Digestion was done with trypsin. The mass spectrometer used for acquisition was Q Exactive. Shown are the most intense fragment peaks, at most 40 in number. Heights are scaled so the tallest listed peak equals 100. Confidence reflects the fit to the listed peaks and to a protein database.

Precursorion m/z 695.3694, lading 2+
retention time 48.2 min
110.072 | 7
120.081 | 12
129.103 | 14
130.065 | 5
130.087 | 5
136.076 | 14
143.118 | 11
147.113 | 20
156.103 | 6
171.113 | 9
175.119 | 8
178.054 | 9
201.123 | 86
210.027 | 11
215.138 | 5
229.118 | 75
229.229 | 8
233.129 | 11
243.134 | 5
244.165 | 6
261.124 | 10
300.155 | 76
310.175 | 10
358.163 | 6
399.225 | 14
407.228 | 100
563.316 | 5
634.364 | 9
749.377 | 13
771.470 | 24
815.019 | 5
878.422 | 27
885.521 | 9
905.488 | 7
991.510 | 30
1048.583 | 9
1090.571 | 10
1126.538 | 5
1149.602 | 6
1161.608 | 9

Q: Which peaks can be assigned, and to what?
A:
147.11 y1 +K
310.18 y2 +Y
407.23 y3 +P
563.32 y5 +GV
634.36 y6 +A
749.38 y7 +D
878.42 y8 +E
991.51 y9 +L
1090.57 y10 +V
1161.61 y11 +A
229.12 b2 +DI
300.16 b3 +A
399.23 b4 +V
129.10 y1-H2O
130.09 y1-NH3
201.12 a2
143.12 int. AV-CO
171.11 int. AV
215.14 int. LE-CO
233.13 int. PY-CO
243.13 int. LE
261.12 int. PY
358.16 int. LED
136.08 immonium Y

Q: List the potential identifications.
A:
1. DIAVLEDAGVPYK [99%]

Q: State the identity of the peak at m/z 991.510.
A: Ion: y9. m/z: 991.510. Corresponds to the last 9 residues (LEDAGVPYK), charge 1+.

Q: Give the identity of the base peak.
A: The signal at m/z 407.228 is annotated y3: the last 3 residues (PYK), charge 1+.

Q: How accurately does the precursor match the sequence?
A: The calculated m/z is 695.3666, so the error is +4.0 ppm.

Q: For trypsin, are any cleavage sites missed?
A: Zero missed sites.